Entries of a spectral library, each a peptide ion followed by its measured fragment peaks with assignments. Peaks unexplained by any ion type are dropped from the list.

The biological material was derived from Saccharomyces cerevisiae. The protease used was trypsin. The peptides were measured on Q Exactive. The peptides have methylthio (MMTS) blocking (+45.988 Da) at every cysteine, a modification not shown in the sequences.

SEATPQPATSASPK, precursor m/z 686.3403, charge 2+
129.102 <130> y1-18
145.097 <41> int. AT-28
173.092 <147> int. AT
189.086 <182> a2
198.123 <61> int. PQ-28
217.081 <630> b2
226.118 <347> int. PQ
244.164 <112> y2
288.119 <322> b3
331.195 <37> y3
371.154 <64> b4-18
389.165 <221> b4
434.729 <36> y9-18^2
492.260 <61> y10^2
758.402 <960> y8
886.463 <50> y9
983.514 <999> y10
1084.555 <52> y11
1155.586 <42> y12
P(correct): 0.99

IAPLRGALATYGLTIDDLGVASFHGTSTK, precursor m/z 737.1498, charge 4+
215.138 <312> int. LT
254.149 <396> int. GLT-18
272.160 <81> int. GLT
344.145 <144> int. IDD
401.164 <81> int. DDLG
445.191 <107> int. TIDD
493.259 <405> y5
546.278 <103> y11^2
608.389 <87> b6
630.317 <276> y6
679.423 <325> b7
717.845 <287> y14^2
777.390 <99> y7
792.510 <111> b8
863.545 <303> b9
864.422 <355> y8
935.451 <954> y9
946.572 <134> b10-18
964.593 <410> b10
1034.526 <291> y10
1091.548 <999> y11
1184.666 <276> b12
1204.628 <108> y12
1434.680 <320> y14
P(correct): 0.99

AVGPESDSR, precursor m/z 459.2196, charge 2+
70.066 <891> immonium P
72.081 <678> immonium V
84.045 <291> immonium E-18
127.086 <249> int. GP-28
143.118 <999> a2
155.081 <421> int. GP
171.113 <395> b2
175.119 <224> y1
262.151 <525> y2
345.655 <253> y6^2
374.167 <104> y7^2
464.210 <377> y4
593.252 <417> y5
690.310 <87> y6
747.324 <856> y7
P(correct): 0.99

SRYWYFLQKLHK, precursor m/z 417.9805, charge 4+
120.080 <758> immonium F
129.102 <322> y1-18
130.086 <155> y1-17
136.075 <999> immonium Y
147.112 <176> y1
159.091 <366> immonium W
227.114 <254> b2-17
233.164 <283> int. FL-28
244.141 <272> b2
251.149 <94> int. LH
261.159 <50> int. FL
266.160 <94> y2-18
283.145 <620> int. YF-28
284.171 <136> y2
311.138 <92> int. YF
379.206 <87> a3
383.751 <50> y6^2
397.254 <97> y3
407.201 <170> b3
457.284 <84> y7^2
525.347 <93> y4
565.284 <175> a4
593.281 <335> b4
636.382 <120> y5-17
653.405 <167> y5
728.348 <49> a5
756.341 <94> b5
766.492 <144> y6
P(correct): 0.99